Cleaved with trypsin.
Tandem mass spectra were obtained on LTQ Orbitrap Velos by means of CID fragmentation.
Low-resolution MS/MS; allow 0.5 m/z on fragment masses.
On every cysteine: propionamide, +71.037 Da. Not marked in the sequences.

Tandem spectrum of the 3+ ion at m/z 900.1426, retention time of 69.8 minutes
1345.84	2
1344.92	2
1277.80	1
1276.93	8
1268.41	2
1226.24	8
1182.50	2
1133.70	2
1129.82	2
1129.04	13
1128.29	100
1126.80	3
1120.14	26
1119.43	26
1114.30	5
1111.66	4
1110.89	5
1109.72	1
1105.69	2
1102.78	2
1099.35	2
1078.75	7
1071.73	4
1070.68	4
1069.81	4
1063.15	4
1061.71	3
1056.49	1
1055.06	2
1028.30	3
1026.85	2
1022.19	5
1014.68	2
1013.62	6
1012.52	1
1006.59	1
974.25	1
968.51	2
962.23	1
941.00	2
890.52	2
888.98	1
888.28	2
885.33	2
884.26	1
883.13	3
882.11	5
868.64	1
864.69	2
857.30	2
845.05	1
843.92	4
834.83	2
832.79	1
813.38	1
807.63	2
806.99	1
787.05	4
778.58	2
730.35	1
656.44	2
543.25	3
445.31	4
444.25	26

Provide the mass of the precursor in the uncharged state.
2697.406 Da, where the mass equals 3 times (m/z − 1.00728).

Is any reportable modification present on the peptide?
No.

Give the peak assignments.
- 444.25: y(4)
- 543.25: y(5) +V
- 1126.80: y(10)
- 787.05: b(14)^2
- 1078.75: b(19)^2
- 1128.29: b(20)^2 +V
- 1226.24: b(22)^2 +PV
- 1276.93: b(23)^2 +T
- 1119.43: b(20)-H2O^2 or b(20)-NH3^2
- 445.31: y(4)+i

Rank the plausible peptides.
GHLAYNINGEIYNLIDNQLVPVTK (high)

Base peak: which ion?
The peak at m/z 1128.29 is the ion b(20)^2, which here means the first 20 residues (GHLAYNINGEIYNLIDNQLV), charge 2+.